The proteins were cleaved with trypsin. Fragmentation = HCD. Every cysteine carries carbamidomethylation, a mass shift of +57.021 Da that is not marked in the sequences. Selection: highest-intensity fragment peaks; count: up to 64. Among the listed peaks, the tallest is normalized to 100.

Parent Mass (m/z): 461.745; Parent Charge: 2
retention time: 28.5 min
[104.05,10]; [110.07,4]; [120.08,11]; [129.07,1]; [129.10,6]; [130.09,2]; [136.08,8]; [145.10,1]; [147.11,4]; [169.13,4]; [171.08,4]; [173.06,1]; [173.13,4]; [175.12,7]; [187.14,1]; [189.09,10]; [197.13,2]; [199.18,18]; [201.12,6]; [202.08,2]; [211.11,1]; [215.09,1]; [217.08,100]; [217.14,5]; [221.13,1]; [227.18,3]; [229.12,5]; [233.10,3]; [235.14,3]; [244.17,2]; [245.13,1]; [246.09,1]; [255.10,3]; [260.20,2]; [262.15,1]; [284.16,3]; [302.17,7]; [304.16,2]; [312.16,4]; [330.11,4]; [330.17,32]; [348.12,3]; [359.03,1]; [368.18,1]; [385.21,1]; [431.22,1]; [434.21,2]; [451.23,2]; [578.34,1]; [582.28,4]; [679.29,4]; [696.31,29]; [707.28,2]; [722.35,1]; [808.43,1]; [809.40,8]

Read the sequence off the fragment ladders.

The precursor, m/z 461.745 with charge state 2+, has neutral mass 921.475 Da.

y series, read from the C-terminus, starting from water plus a proton (19.018):
y1 175.12: +156.10 = R
y2 304.16: +129.04 = E
y3 451.23: +147.07 = F
y4 582.28: +131.05 = M
y5 696.31: +114.03 = N
y6 809.40: +113.09 = L/I
Last y ion to MH+: 113.08 = L/I

The match is the peptide IINMFER. Its calculated mass is 921.474 Da. The ladders do not distinguish L from I.

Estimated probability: 0.99
Ion assignments:
104.05,imm(M)
120.08,imm(F)
175.12,y1
199.18,a2
227.18,b2
304.16,y2
434.21,y3-NH3
451.23,y3
582.28,y4
679.29,y5-NH3
696.31,y5
809.40,y6